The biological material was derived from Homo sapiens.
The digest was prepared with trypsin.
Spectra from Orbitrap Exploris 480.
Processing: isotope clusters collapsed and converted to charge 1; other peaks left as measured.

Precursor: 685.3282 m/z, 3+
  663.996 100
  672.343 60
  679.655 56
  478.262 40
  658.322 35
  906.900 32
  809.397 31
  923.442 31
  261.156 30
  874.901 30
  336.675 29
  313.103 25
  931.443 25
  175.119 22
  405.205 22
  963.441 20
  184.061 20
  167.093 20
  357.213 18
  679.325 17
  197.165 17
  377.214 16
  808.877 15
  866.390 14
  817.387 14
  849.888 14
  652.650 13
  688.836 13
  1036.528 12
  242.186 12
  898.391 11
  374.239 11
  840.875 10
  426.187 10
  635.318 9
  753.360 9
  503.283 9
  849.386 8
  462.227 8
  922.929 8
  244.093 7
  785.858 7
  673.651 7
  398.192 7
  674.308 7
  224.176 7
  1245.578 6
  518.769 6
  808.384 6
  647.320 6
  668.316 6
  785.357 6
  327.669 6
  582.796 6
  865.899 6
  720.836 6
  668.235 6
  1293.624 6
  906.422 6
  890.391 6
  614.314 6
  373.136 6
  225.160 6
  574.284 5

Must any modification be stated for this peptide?
Yes. Reportable: oxidation on M6 and carbamidomethylation on H12.

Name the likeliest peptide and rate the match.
{"KLDQEM(+15.99)EQLNHH(+57.02)TTTR": "90%"}

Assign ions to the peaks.
y1 = 175.119 | b2-18 = 224.176 | b2-17 = 225.160 | b2 = 242.186 | internal DQ = 244.093 | y5-18^2 = 327.669 | y5^2 = 336.675 | b3 = 357.213 | internal DQE = 373.136 | y3 = 377.214 | y6^2 = 405.205 | y7^2 = 462.227 | y4 = 478.262 | y8^2 = 518.769 | y9-17^2 = 574.284 | y9^2 = 582.796 | b5 = 614.314 | y10^2 = 647.320 | precursor-64^3 = 663.996 | y5 = 672.343 | precursor-18^3 = 679.325 | precursor-17^3 = 679.655 | y11-64^2 = 688.836 | y11^2 = 720.836 | y12-64^2 = 753.360 | y12^2 = 785.357 | y12^2 13C = 785.858 | y6 = 809.397 | y13-64^2 = 817.387 | y13-17^2 = 840.875 | y13^2 = 849.386 | y13^2 13C = 849.888 | y14-64^2 = 874.901 | b7 = 890.391 | y14-17^2 = 898.391 | y7-17 = 906.422 | y14^2 = 906.900 | y7 = 923.442 | y15-64^2 = 931.443 | y15^2 = 963.441 | y8 = 1036.528 | b10 = 1245.578 | y10 = 1293.624